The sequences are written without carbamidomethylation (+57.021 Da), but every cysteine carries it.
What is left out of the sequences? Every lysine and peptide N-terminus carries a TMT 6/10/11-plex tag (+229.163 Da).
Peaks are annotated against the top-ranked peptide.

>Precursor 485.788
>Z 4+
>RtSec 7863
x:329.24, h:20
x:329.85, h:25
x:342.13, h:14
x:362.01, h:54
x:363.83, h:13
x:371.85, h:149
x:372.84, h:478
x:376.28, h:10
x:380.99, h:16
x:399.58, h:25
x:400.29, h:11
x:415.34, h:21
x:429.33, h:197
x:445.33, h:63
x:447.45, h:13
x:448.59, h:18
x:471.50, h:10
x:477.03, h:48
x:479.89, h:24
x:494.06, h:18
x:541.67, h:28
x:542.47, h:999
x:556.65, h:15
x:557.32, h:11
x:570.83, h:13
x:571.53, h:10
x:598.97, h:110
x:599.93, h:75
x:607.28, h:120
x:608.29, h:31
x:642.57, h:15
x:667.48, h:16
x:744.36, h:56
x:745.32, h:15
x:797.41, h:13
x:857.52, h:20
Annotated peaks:
542.47,y7^2 or b7^2
372.84,b4^2
429.33,b5^2 or y5^2
371.85,y4^2
607.28,b3
598.97,y8^2
445.33,y9^3
744.36,b4
608.29,b3 iso1
399.58,y8^3
745.32,b4 iso1
Likeliest peptide: YTIHIPEDLKPR (prob. 0.99)
Calculated mass: 1939.1297 Da; Source protein: Aconitase 1 (Aco1, A0A8I5ZLC2); Species: Rattus norvegicus; Residues the ladder does not order: Y1-I3, I5-D8, L9-R12

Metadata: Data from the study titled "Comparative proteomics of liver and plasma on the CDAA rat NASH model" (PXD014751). Derived from Rattus norvegicus. Conditions of this sample: strain: Han Wistar (RjHan:WI); time: 12 weeks on diet; diet: CDAA and CSAA animals mixed in one TMT plex. For digestion, trypsin was used. The mass spectrometer used was Orbitrap Fusion Lumos, with CID as the fragmentation method. Fragment masses are of low resolution, good to about 0.5 m/z.